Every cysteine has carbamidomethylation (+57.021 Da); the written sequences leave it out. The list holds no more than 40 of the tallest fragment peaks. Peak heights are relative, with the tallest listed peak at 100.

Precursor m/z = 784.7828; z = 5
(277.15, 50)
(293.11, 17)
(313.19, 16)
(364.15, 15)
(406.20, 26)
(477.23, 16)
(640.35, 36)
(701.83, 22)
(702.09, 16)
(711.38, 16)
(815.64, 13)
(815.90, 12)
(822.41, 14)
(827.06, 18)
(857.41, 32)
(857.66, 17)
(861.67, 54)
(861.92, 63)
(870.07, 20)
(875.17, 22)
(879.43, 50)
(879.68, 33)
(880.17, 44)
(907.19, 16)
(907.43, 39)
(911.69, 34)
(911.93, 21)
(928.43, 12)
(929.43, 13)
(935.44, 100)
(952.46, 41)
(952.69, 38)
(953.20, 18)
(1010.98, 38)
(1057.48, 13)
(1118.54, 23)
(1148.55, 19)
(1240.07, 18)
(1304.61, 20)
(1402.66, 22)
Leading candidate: unidentified

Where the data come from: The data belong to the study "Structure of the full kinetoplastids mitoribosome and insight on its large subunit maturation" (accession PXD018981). Species in the dataset: Leishmania tarentolae and Trypanosoma cruzi cruzi. What were the spectra measured on? Q Exactive.